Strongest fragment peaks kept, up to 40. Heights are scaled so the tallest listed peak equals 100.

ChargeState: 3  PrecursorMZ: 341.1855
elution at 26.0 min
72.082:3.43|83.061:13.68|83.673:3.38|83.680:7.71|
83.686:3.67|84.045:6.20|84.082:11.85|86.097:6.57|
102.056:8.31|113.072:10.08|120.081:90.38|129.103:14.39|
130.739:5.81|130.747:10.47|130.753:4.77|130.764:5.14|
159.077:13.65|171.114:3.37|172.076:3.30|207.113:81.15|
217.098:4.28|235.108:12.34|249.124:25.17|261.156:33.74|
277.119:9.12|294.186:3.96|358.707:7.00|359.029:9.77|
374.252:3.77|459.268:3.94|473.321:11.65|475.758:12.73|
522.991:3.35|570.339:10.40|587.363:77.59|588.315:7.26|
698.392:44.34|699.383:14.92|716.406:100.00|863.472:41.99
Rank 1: ASFENVRAK, very high, 99%
Modifications: none | Formula: C44H72N14O14 | Bonds covered: 6 of 8 | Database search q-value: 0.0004
Peak labels: 374.252 y3 +RAK, 473.321 y4 +V, 587.363 y5 +N, 294.186 y5 2+, 716.406 y6 +E, 358.707 y6 2+, 863.472 y7 +F, 475.758 y8 2+ +S, 159.077 b2 +AS, 129.103 y1-H2O, 570.339 y5-NH3, 698.392 y6-H2O, 699.383 y6-NH3, 207.113 internal SF-CO, 217.098 internal SF-H2O, 235.108 internal SF, 249.124 internal FE-CO, 277.119 internal FE, 72.082 Imm-V, 84.045 Imm-E-H2O, 84.082 Imm-K-NH3, 102.056 Imm-E, 120.081 Imm-F

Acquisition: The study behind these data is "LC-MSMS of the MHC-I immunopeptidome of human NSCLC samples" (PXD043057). Organism(s): Homo sapiens. Sample conditions: material: lung tumor tissue; clinical group: non-small cell lung carcinoma; extract: MHC class I immunoprecipitation (W6/32), eluted peptides. Which protease was used? None; the peptides were measured undigested. Data acquired on orbitrap.